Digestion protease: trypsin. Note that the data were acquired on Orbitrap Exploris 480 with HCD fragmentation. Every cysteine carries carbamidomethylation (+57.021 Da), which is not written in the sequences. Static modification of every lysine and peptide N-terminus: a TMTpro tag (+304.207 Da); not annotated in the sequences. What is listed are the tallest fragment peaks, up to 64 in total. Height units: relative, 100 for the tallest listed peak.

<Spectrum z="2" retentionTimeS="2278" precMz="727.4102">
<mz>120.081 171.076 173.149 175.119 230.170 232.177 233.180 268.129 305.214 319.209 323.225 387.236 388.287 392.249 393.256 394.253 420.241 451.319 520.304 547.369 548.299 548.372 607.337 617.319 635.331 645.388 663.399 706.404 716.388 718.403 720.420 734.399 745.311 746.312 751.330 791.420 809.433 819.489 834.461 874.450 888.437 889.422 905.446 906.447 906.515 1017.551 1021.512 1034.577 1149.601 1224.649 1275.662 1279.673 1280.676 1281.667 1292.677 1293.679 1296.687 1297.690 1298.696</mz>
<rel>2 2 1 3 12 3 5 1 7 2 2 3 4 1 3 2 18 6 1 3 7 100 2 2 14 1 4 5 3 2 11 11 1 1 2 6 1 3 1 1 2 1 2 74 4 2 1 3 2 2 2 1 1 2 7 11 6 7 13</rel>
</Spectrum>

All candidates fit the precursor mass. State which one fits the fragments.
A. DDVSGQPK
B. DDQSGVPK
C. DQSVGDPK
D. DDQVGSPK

Answer C: DQSVGDPK. The counts of b and y ions that match are 5 for A, 5 for B, 13 for C and 5 for D.

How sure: 99%
Marked peaks:
mz,ion
305.214,tag ion
392.249,a1
420.241,b1
451.319,y1
520.304,a2
548.299,b2
548.372,y2
607.337,a3
617.319,b3-H2O
635.331,b3
645.388,y3-H2O
663.399,y3
706.404,a4
716.388,b4-H2O
718.403,p-H2O++
720.420,y4
734.399,b4
791.420,b5
819.489,y5
888.437,b6-H2O
889.422,b6-NH3
906.447,b6
906.515,y6
1017.551,y7-NH3
1034.577,y7